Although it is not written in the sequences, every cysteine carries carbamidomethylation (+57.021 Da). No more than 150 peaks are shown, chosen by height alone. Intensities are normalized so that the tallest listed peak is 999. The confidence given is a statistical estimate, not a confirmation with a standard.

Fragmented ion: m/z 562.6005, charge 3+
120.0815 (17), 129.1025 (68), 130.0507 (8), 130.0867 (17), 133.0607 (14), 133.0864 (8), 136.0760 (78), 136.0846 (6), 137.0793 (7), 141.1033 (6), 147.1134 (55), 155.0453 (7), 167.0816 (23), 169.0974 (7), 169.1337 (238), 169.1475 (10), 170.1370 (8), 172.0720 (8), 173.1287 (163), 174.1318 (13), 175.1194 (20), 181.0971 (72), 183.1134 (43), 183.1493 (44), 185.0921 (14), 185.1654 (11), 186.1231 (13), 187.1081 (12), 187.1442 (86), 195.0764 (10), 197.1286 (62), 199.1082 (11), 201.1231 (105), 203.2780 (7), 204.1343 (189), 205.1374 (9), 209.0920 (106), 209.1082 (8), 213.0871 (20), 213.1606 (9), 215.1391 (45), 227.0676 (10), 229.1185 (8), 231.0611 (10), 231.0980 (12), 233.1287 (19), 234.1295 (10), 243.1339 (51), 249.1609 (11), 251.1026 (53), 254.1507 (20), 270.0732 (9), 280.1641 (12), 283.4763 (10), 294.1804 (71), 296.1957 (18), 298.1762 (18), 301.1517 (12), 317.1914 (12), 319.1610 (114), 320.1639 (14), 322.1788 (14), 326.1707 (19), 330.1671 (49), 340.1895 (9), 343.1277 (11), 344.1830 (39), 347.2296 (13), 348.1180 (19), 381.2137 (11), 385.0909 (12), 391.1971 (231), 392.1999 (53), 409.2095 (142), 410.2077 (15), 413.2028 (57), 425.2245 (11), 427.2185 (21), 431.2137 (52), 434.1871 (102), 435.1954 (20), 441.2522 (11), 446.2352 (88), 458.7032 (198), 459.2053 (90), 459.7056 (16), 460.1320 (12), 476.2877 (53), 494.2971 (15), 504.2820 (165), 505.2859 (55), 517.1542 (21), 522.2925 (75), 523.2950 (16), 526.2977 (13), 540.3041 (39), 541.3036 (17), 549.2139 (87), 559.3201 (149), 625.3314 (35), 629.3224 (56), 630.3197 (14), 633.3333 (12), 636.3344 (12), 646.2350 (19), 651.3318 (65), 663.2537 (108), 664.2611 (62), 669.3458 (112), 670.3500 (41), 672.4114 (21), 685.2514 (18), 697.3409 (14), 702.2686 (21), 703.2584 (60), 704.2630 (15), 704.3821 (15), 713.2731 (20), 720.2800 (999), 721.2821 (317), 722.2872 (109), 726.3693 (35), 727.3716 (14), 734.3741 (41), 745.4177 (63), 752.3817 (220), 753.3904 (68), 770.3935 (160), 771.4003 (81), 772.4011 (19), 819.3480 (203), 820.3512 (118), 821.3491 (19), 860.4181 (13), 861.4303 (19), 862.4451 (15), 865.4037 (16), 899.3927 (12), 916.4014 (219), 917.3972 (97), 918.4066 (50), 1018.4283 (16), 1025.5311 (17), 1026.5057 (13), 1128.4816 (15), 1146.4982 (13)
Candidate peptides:
  EPISLETPVGNDDDGK	99%
Mods: none; Formula: C70H112N18O30; Calculated monoisotopic mass: 1684.7792 Da; Matched intensity: 72%; Bonds covered: 13 of 15; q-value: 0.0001; From protein: RNA polymerase sigma factor RpoD (rpoD, P55993); Protein positions: 560-575; Neutral mass: 1684.780 Da; Order taken from the database: E1-I3
Matched peaks: 720.2800 [y7] | 721.2821 [y7 M+1] | 169.1337 [int(PV-CO)] | 752.3817 [b7-H2O] | 916.4014 [y9] | 819.3480 [y8] | 458.7032 [y9²⁺] | 204.1343 [y2] | 173.1287 [int(IS-CO)] | 770.3935 [b7] | 409.2095 [b4-H2O] | 820.3512 [y8 M+1] | 319.1610 [y3] | 669.3458 [b6] | 722.2872 [y7 M+2] | 663.2537 [y6] | 209.0920 [b2-H2O] | 201.1231 [int(IS)] | 434.1871 [y4] | 917.3972 [y9 M+1] | 459.2053 [y9²⁺ M+1] | 549.2139 [y5] | 771.4003 [b7 M+1] | 522.2925 [b5-H2O] | 129.1025 [y1-H2O] | 753.3904 [b7-H2O M+1] | 651.3318 [b6-H2O] | 197.1286 [int(PV)] | 664.2611 [y6 M+1] | 703.2584 [y7-NH3] | 147.1134 [y1] | 431.2137 [int(SLET)] | 243.1339 [int(LE)] | 918.4066 [y9 M+2] | 330.1671 [int(SLE)] | 215.1391 [int(LE-CO)] | 183.1134 [int(IS-H2O)] | 670.3500 [b6 M+1] | 540.3041 [b5] | 344.1830 [int(LET)] | 427.2185 [b4] | 702.2686 [y7-H2O] | 254.1507 [int(PVG)] | 213.0871 [int(ET-H2O)] | 646.2350 [y6-NH3] | 772.4011 [b7 M+2] | 326.1707 [int(LET-H2O)] | 821.3491 [y8 M+2] | 298.1762 [int(PIS)] | 541.3036 [b5 M+1] | 130.0867 [y1-NH3] | 459.7056 [y9²⁺ M+2] | 523.2950 [b5-H2O M+1] | 1128.4816 [y11-H2O] | 704.2630 [y7-NH3 M+1] | 320.1639 [y3 M+1] | 322.1788 [b3-H2O] | 186.1231 [y2-H2O] | 174.1318 [int(IS-CO) M+1] | 1146.4982 [y11] | 301.1517 [y3-H2O] | 280.1641 [int(PIS-H2O)] | 187.1081 [y2-NH3] | 460.1320 [int(NDDD)] | 231.0980 [int(ET)] | 199.1082 [a2] | 231.0611 [int(DD)] | 205.1374 [y2 M+1] | 340.1895 [b3] | 170.1370 [int(PV-CO) M+1] | 172.0720 [int(GN)]

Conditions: Recorded for this sample: organism: Helicobacter pylori. Digestion of the proteins employed trypsin.